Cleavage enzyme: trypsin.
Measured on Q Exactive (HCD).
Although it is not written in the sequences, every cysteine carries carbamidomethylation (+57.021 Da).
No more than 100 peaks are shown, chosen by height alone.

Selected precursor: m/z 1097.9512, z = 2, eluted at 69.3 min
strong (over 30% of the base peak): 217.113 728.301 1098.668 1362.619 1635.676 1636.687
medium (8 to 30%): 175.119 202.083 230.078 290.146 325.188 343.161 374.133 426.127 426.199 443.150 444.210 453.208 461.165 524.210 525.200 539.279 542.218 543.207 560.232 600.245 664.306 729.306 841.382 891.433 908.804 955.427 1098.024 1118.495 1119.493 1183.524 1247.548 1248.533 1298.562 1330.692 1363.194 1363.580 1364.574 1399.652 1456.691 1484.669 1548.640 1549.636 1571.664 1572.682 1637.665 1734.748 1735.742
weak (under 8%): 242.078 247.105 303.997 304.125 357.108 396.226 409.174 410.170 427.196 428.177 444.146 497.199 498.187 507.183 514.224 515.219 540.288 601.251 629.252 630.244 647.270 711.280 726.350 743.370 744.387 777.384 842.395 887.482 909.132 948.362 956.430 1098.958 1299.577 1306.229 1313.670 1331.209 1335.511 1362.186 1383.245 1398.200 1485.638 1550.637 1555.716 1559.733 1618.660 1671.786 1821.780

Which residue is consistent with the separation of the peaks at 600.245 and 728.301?
Gap 128.056: glutamine (Q), residue mass 128.059.

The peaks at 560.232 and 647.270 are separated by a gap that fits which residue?
The difference is 87.038, which corresponds to serine (S), residue mass 87.032.

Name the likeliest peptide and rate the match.
  NSDGSVSWDEYNIQM(ox)YDR, probability 0.99

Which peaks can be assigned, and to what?
1635.676: y12; 1636.687: y12 M+1; 728.301: y5; 955.427: y7; 1548.640: y11; 1549.636: y11 M+1; 1247.548: y9; 1118.495: y8; 600.245: y4; 443.150: b5-H2O; 175.119: y1; 202.083: b2; 841.382: y6; 542.218: b6-H2O; 453.208: y3; 1298.562: y10-CH4SO; 1119.493: y8 M+1; 1734.748: y13; 374.133: b4; 560.232: b6; 664.306: y5-CH4SO; 1735.742: y13 M+1; 290.146: y2; 729.306: y5 M+1; 461.165: b5; 891.433: y7-CH4SO; 543.207: b6-NH3; 956.430: y7 M+1; 647.270: b7; 1550.637: y11 M+2; 1618.660: y12-NH3; 629.252: b7-H2O; 1821.780: y14; 777.384: y6-CH4SO; 711.280: y5-NH3; 630.244: b7-NH3; 601.251: y4 M+1; 357.108: b4-NH3; 948.362: b9
Probably co-isolated: DNLTLWTSDQQDDDGGEGNN/2 at m/z 1097.45, with 230.078: b2; 247.105: y2; 304.125: y3; 343.161: b3; 444.210: b4; 743.370: b6